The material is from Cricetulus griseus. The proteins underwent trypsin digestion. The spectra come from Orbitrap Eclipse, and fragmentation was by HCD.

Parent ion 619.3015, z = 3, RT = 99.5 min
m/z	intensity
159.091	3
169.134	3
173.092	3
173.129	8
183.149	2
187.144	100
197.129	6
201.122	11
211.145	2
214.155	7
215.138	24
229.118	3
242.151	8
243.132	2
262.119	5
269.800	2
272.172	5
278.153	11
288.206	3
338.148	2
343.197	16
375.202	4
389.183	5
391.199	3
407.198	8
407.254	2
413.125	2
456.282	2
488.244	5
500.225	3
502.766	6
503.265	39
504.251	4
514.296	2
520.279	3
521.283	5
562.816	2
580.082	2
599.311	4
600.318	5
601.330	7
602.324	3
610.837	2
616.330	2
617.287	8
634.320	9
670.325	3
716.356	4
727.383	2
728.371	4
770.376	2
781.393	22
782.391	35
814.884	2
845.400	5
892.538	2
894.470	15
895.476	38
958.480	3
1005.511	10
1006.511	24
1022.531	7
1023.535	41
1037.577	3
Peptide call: DLPSAGDEILEVESEPR
Confidence: very likely
Also possible: none in contention
Formula: C78H126N20O32; Theoretical neutral mass: 1854.8847 Da; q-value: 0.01
Annotated peaks: 272.17 (y2); 488.24 (y4); 617.29 (y5); 716.36 (y6); 845.40 (y7); 958.48 (y8); 229.12 (b2); 201.12 (a2)